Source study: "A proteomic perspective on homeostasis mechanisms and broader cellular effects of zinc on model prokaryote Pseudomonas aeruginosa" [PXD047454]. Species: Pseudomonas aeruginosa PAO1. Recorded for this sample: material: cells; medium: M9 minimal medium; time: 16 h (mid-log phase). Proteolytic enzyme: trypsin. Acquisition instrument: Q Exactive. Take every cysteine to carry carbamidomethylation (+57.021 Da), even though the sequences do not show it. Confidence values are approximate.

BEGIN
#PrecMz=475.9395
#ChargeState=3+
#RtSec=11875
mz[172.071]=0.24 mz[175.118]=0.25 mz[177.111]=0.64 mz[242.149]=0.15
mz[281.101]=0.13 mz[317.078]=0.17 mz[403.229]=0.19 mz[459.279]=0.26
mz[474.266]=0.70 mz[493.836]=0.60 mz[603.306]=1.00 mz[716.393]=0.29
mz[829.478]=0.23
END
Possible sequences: {"GNLALQILEAVER": "99%"}
Error: -1.4 ppm; Matched intensity: 63%; From protein: Flagellar motor switch protein FliM (fliM, Q51465); Taxon: Pseudomonas aeruginosa; Residues whose order the peaks leave open: G1-N2, L3-Q6, V11-E12
Peaks accounted for: y1 = 175.118; y3 = 403.229; y4 = 474.266; y5 = 603.306; y6 = 716.393; y7 = 829.478; b2 = 172.071; internal-LQ = 242.149